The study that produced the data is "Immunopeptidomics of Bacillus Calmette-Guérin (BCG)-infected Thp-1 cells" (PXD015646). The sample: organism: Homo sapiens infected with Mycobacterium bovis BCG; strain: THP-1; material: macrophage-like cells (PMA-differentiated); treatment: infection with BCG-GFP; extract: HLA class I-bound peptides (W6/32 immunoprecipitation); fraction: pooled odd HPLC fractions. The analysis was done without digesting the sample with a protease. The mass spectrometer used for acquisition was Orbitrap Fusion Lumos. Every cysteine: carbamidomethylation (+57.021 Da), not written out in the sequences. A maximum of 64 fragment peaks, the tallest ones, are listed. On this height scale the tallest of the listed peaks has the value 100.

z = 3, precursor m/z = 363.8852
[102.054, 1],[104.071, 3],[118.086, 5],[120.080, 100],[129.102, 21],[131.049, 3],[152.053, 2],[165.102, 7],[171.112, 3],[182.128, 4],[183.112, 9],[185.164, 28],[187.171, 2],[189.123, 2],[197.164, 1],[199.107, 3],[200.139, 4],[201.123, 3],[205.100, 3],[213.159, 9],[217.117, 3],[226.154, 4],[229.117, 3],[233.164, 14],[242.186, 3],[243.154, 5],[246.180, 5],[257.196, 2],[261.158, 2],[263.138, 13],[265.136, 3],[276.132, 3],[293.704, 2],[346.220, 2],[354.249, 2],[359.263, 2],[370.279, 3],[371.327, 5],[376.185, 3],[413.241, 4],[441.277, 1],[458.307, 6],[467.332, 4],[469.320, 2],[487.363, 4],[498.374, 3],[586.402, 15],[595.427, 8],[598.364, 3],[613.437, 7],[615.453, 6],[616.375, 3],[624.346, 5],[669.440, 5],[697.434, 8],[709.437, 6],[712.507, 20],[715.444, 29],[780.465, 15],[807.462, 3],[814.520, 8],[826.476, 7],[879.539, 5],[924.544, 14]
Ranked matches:
#1 FQVEKRLAV	secure
Mods: none
Chemical formula: C50H84N14O13
Calculated monoisotopic mass: 1088.6342 Da
Cleavages seen: 6 of 8
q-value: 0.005
Peak assignments: E immonium at 102.05, y1 at 118.09, F immonium at 120.08, y2-18 at 171.11, y2 at 189.12, b2 at 276.13, y5(2+) at 293.70, y4-17 at 441.28, y4 at 458.31, int(KRLA) at 469.32, y5 at 586.40, y6-18 at 697.43, y6 at 715.44, y7 at 814.52